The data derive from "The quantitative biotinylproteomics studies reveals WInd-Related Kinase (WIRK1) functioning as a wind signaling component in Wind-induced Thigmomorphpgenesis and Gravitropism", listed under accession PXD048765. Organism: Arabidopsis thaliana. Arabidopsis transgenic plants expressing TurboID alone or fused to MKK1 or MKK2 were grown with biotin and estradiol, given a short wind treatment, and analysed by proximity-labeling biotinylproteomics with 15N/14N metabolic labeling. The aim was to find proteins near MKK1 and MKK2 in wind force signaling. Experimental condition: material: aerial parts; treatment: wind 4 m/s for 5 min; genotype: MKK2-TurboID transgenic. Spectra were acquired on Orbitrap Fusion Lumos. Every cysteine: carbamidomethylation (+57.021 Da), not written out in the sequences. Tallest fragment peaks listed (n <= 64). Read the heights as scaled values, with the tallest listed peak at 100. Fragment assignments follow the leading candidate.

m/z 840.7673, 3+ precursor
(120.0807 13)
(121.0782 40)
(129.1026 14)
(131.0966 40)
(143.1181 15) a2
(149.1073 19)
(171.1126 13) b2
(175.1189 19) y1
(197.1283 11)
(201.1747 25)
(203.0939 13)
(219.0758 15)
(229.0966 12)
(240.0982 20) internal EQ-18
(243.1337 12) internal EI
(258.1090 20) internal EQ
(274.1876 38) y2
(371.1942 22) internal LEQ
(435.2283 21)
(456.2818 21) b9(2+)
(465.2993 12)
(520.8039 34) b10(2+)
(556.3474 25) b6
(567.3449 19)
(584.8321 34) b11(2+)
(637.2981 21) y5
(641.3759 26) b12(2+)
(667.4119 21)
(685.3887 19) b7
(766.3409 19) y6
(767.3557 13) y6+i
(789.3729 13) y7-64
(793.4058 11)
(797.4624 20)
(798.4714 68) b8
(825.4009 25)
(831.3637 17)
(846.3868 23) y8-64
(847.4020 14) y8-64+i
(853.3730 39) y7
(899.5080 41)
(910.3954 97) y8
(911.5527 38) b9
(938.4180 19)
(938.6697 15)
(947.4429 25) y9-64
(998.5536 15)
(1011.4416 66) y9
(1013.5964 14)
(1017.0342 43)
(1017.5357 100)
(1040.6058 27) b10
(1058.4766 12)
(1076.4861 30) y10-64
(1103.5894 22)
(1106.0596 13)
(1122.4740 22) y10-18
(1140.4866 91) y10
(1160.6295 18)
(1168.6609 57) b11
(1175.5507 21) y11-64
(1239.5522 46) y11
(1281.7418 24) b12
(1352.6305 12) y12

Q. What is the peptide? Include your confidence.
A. AVSKAVEILEQLVETGSETM(ox)DVR
Certainty: 0.99

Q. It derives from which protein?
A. T-complex protein 1 subunit theta (CCT8, Q94K05), residues 135 to 157.

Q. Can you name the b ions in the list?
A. b2, b6, b7, b8, b9, b10, b11 and b12.

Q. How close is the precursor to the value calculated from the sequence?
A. Expected m/z 840.7669; deviation +0.5 ppm.

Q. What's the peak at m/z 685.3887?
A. That's b7 at m/z 685.3887, in other words the first 7 residues (AVSKAVE), charge 1+.